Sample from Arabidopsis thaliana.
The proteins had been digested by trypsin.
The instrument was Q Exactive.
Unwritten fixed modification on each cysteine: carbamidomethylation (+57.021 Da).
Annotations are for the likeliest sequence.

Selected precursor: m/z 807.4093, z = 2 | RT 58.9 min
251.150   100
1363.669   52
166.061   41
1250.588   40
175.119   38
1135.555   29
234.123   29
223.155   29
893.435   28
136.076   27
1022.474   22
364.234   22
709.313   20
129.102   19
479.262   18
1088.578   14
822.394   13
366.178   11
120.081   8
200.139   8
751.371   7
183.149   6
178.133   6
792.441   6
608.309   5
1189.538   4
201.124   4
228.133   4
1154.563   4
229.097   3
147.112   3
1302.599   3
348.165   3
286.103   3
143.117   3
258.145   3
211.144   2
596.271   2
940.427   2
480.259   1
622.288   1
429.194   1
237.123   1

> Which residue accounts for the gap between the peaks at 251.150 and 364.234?
The match is leucine or isoleucine (L/I): gap 113.084, residue mass 113.084.

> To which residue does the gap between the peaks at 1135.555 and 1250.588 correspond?
A difference of 115.033 is observed; it matches aspartate (D), residue mass 115.027.

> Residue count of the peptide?
Length: 15 residues.

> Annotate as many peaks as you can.
175.119,y1 +R
622.288,y6
709.313,y7 +S
822.394,y8 +I
893.435,y9 +A
1022.474,y10 +E
1135.555,y11 +L
1250.588,y12 +D
1363.669,y13 +L
251.150,b2 +IH
364.234,b3 +L
479.262,b4 +D
223.155,a2
201.124,int(IS)
366.178,int(HLD)

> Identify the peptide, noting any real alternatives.
IHLDLEAISASSSDR (0.99)

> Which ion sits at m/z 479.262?
The signal at m/z 479.262 corresponds to b4, namely the first 4 residues (IHLD), charge 1+.